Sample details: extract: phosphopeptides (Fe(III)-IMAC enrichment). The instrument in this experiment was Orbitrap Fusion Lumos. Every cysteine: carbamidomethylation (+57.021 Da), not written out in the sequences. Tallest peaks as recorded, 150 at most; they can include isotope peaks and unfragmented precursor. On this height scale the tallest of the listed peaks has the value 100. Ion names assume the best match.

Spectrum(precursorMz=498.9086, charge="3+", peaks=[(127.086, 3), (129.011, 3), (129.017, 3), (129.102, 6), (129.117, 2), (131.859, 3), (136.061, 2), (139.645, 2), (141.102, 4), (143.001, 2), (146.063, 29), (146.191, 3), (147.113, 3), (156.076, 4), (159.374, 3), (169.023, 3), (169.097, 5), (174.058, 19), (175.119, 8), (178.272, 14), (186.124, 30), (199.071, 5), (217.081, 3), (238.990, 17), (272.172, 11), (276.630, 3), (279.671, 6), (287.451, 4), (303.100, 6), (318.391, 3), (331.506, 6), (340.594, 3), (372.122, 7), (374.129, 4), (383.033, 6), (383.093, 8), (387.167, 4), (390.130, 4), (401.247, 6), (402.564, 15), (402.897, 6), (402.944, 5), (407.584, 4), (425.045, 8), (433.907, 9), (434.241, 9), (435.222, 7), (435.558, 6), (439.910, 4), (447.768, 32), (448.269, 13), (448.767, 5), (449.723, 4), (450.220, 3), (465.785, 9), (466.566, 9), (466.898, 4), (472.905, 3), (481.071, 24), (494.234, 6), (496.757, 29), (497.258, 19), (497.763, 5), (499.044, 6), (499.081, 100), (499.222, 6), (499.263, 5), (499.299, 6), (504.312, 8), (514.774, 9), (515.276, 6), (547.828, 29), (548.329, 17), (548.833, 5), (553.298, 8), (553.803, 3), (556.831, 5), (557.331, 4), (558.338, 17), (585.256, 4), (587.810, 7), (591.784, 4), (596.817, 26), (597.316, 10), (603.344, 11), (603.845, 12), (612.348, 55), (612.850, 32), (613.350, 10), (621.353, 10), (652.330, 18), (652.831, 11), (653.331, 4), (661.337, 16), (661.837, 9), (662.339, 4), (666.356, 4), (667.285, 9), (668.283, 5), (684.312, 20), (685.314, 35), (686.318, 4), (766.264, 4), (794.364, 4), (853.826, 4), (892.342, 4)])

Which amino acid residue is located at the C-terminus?
R = arginine.

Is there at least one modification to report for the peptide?
Yes. Present: acetylation on the N-terminus and phosphorylation on T7.

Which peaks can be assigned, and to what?
y1 +R at 175.119, y5 at 558.338, y5^2 at 279.671, y8^2 +PRT[Phospho] at 496.757, y9^2 +L at 553.298, y10^2 +S at 596.817, y11^2 +E at 661.337, b1 +[Acetyl]-M at 174.058, b2 +E at 303.100, b3 +S at 390.130, y8-H3PO4^2 at 447.768, y9-H3PO4^2 at 504.312, y10-H3PO4^2 at 547.828, y10-H2O^2 at 587.810, y11-H3PO4^2 at 612.348, y11-H2O^2 at 652.330, b3-H2O at 372.122, a1 at 146.063, internal KG at 186.124, internal ES-H2O at 199.071, internal ES at 217.081, R immonium at 129.117, y8-H3PO4^2 isotope at 448.269, y8-H3PO4^2 2nd isotope at 448.767, y8^2 isotope at 497.258, y8^2 2nd isotope at 497.763, y10-H3PO4^2 isotope at 548.329, y10-H3PO4^2 2nd isotope at 548.833, y9^2 isotope at 553.803, y10^2 isotope at 597.316, y11-H3PO4^2 isotope at 612.850, y11-H3PO4^2 2nd isotope at 613.350, y11-H2O^2 isotope at 652.831, y11-H2O^2 2nd isotope at 653.331, y11^2 isotope at 661.837, y11^2 2nd isotope at 662.339

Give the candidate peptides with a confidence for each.
1. [Acetyl]-MESLPRT[Phospho]PTKGR (98%)